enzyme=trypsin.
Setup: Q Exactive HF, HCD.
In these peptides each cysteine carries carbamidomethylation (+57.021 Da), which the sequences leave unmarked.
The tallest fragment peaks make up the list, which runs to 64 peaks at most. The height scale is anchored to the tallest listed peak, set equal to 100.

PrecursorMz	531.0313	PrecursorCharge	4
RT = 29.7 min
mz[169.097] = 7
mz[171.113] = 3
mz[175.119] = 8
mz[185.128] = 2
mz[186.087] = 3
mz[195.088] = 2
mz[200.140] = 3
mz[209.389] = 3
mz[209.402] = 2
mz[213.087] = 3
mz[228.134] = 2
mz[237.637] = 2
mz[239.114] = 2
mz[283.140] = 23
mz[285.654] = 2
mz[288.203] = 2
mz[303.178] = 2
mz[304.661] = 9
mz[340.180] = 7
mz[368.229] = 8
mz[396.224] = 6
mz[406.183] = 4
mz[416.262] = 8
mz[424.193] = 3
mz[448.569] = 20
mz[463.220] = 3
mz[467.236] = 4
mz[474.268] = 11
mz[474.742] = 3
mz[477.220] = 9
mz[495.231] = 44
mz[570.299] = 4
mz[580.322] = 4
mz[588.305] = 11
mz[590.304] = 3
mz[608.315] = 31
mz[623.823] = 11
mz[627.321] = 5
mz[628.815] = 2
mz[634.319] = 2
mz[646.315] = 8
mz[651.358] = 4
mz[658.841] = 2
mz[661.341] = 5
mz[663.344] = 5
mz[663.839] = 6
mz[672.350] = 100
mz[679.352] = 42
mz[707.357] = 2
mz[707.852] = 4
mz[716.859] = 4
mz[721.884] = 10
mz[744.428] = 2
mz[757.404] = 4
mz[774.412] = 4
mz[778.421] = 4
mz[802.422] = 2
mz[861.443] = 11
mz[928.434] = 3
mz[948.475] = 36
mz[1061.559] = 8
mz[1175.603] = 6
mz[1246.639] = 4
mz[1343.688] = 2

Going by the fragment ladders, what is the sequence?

Neutral mass 2120.096 Da (precursor m/z 531.0313, 4+).

From the C-terminus, the y series, with water plus one proton (19.018) as its origin:
y1 175.119: +156.101 = R
y2 303.178: +128.059 = Q
y3 416.262: +113.084 = L/I
y5 646.315: +230.053 = perhaps D + D
y6 774.412: +128.097 = K
y7 861.443: +87.031 = S
y8 948.475: +87.032 = S
y9 1061.559: +113.084 = L/I
y10 1175.603: +114.044 = N
y11 1246.639: +71.036 = A
y12 1343.688: +97.049 = P
The gap from the last y ion to the whole peptide (MH+) is 777.42, which corresponds to a gap, left open

b series, read from the N-terminus, beginning at a proton (1.007):
b2 195.088: +194.081 = possibly G + H
b? 424.193: +229.105 = possibly Q + T
b? 495.231: +71.038 = A
b? 608.315: +113.084 = L/I
b? 679.352: +71.037 = A
b? 778.421: +99.069 = V

These singly charged ions give only part of the sequence: [194.081][229.105]ALAVPANLSSK[230.053]LQR. Leu and Ile weigh the same, so both are written L.

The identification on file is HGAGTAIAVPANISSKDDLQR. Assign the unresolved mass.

HG accounts for the 194.081 gap (calc. 194.080).
AGT accounts for the 229.105 gap (calc. 229.106).
DD accounts for the 230.053 gap (calc. 230.054).
Its calculated mass is 2120.097 Da, and the precursor gives 2120.096.

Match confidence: 99%
Marked peaks: 169.097 [int PA], 171.113 [int AV], 175.119 [y1], 185.128 [int AI], 186.087 [int AN], 195.088 [b2], 200.140 [int NI-CO], 228.134 [int NI], 239.114 [b6-H2O++], 283.140 [int PAN], 303.178 [y2], 304.661 [b7++], 340.180 [b8++], 396.224 [int PANI], 406.183 [b5-H2O], 416.262 [y3], 424.193 [b5], 448.569 [y12+++], 467.236 [a6], 474.742 [y8++], 477.220 [b6-H2O], 495.231 [b6], 580.322 [a7], 588.305 [y10++], 590.304 [b7-H2O], 608.315 [b7], 623.823 [y11++], 646.315 [y5], 651.358 [a8], 661.341 [b8-H2O], 663.344 [y12-H2O++], 663.839 [y12-NH3++], 672.350 [y12++], 679.352 [b8], 721.884 [y13++], 757.404 [y14++], 774.412 [y6], 778.421 [b9], 861.443 [y7], 948.475 [y8], 1061.559 [y9], 1175.603 [y10], 1246.639 [y11], 1343.688 [y12]